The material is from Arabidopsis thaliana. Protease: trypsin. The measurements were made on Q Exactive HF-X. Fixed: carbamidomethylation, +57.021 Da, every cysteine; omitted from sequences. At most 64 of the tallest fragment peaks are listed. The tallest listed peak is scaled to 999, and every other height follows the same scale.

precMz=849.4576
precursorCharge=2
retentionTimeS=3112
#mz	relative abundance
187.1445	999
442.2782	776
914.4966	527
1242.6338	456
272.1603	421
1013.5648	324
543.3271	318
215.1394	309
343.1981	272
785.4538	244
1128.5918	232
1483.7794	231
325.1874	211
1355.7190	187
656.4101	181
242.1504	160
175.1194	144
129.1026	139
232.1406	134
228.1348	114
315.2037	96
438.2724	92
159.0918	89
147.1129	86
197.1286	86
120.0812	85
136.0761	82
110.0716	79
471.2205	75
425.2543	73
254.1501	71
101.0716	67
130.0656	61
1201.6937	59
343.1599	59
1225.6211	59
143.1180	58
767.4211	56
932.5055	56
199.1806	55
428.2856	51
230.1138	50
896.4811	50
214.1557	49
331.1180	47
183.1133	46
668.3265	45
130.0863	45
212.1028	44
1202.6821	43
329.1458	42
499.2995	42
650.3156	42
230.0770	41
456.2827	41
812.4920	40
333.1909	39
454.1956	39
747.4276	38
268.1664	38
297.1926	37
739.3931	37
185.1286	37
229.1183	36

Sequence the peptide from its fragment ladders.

Precursor at m/z 849.4576 and 2+, hence neutral mass 1696.901 Da.

y-ion ladder, read starting at the C-terminus, from H2O plus a proton (19.018):
y1 175.1194: +156.1016 = R
y2 232.1406: +57.0212 = G
y4 442.2782: +210.1376 = perhaps L/I + P (order unknown)
y5 543.3271: +101.0489 = T
y6 656.4101: +113.0830 = L/I
y7 785.4538: +129.0437 = E
y8 914.4966: +129.0428 = E
y9 1013.5648: +99.0682 = V
y10 1128.5918: +115.0270 = D
y11 1242.6338: +114.0420 = N
y12 1355.7190: +113.0852 = L/I
y ion 1483.7794: +128.0604 = perhaps Q, or A + G (order unknown)
MH+ - last y ion: 214.13 = perhaps L/I + T (order unknown)

b series, N-terminal end first, starting from the mass of a proton (1.007):
b2 215.1394: +214.1321 = perhaps L/I + T (order unknown)
b3 272.1603: +57.0209 = G
b4 343.1981: +71.0378 = A
b5 456.2827: +113.0846 = L/I

From these steps alone: (214.1321 Da)GALNDVEELT(210.1376 Da)GR. Any L could be I.

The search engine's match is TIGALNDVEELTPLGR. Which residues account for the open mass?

214.1321: TI, 214.132 by calculation
210.1376: PL, 210.137 by calculation
Total: 1696.900 Da calculated, 1696.901 Da from the precursor.

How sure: 0.99
Peaks accounted for: y1 at 175.1194, internal-AL at 185.1286, a2 at 187.1445, b2-H2O at 197.1286, b2 at 215.1394, internal-LN at 228.1348, internal-VE at 229.1183, internal-ND at 230.0770, y2 at 232.1406, internal-IGA at 242.1504, b3-H2O at 254.1501, internal-PLG at 268.1664, b3 at 272.1603, a4 at 315.2037, b4-H2O at 325.1874, internal-NDV at 329.1458, internal-LND at 343.1599, b4 at 343.1981, y4-NH3 at 425.2543, a5 at 428.2856, b5-H2O at 438.2724, y4 at 442.2782, b5 at 456.2827, y5 at 543.3271, y6 at 656.4101, b7-NH3 at 668.3265, y7 at 785.4538, y8-H2O at 896.4811, y8 at 914.4966, y9 at 1013.5648, y10 at 1128.5918, y11 at 1242.6338, y12 at 1355.7190, y14 at 1483.7794